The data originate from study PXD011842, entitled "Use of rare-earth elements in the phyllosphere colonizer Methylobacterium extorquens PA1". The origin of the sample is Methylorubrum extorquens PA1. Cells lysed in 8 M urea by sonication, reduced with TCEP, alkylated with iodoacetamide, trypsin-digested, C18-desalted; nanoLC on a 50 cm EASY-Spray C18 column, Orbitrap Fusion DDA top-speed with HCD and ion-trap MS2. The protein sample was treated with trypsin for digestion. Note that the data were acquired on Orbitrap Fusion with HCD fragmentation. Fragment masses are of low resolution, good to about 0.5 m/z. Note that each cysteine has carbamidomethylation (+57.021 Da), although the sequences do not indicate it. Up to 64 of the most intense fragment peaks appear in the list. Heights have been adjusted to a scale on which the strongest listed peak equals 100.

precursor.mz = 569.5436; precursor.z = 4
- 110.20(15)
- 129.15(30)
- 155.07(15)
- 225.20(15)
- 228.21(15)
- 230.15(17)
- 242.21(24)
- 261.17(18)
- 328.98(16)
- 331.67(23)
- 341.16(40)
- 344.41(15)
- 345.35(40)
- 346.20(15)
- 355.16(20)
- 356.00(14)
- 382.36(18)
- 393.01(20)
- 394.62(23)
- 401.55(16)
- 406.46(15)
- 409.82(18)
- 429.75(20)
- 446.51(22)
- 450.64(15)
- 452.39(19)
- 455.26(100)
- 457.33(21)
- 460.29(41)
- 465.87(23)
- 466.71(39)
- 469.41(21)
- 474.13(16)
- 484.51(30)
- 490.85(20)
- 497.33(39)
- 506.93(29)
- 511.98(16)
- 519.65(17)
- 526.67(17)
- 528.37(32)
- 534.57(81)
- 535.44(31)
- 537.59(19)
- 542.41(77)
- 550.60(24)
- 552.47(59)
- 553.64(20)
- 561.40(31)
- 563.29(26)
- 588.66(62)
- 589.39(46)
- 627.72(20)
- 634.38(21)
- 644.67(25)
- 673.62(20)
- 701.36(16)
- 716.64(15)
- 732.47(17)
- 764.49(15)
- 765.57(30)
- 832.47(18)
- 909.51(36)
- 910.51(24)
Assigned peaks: 345.35 = y3 +GLR, 460.29 = y4 +D, 909.51 = y8, 455.26 = y8(2+), 588.66 = y11(2+) +PGL, 242.21 = b2 +IQ, 563.29 = b5 +HAI, 550.60 = b10(2+), 732.47 = b14(2+), 225.20 = b2-17, 110.20 = Imm-H, 910.51 = y8 13C
Best match: IQHAIHACPAPGLPSQHDGLR
Conf.: 99%
Monoisotopic mass: 2274.1440 Da
Intensity explained: 25%
Backbone bonds with an ion: 7 of 20
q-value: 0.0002
Measured neutral mass: 2274.145 Da